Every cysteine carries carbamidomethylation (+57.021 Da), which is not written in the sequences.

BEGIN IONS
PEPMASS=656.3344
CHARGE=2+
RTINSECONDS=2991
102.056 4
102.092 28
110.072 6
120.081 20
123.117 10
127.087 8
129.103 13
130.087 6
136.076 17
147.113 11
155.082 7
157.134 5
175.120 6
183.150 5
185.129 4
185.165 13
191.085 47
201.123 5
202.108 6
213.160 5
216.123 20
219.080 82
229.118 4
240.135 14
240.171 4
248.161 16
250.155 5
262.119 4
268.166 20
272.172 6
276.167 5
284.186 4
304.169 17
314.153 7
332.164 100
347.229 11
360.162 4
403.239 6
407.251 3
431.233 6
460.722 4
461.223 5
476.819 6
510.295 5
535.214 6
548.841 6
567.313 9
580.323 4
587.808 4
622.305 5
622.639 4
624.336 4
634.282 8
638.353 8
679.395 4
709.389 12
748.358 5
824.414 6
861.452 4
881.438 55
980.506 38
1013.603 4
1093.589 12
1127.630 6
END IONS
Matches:
1. M[Oxidation]ALVGDAAGYVTK, 0.99
Modifications: oxidation on M1
Formula: C57H94N14O19S
Theoretical neutral mass: 1310.6540 Da
Mass error: +0.2 ppm
Explained intensity: 69%
Backbone bonds with an ion: 11 of 12
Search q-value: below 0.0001
Protein match: Geranylgeranyl diphosphate reductase, chloroplastic (GGR, D7FRX5)
Species: Ectocarpus siliculosus
Precursor neutral mass: 1310.654 Da
Order taken from the database: M1-A2
Peak identities: 129.103 [y1-H2O], 130.087 [y1-NH3], 136.076 [Y immonium], 147.113 [y1], 155.082 [b2-CH4SO], 157.134 [internal AL-CO], 185.129 [internal AL], 185.165 [internal LV-CO], 191.085 [a2], 201.123 [internal VT], 213.160 [internal LV], 219.080 [b2], 248.161 [y2], 268.166 [b3-CH4SO], 304.169 [a3], 314.153 [b3-H2O], 332.164 [b3], 347.229 [y3], 403.239 [a4], 431.233 [b4], 510.295 [y4], 567.313 [y5], 624.336 [precursor-CH4SO 2+], 638.353 [y6], 709.389 [y7], 824.414 [y8], 881.438 [y9], 980.506 [y10], 1093.589 [y11]

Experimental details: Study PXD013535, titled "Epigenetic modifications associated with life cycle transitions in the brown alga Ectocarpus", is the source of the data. Species: Ectocarpus siliculosus. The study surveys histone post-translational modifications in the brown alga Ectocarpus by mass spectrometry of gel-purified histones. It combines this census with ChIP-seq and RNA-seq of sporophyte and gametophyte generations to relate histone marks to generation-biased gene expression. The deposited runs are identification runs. Conditions of this sample: strain: Ec32; material: histones from isolated nuclei; extract: acid-extracted histones, SDS-PAGE gel band, protease digest. Protein digestion was performed with trypsin. Recorded with HCD fragmentation (instrument: Q Exactive HF-X).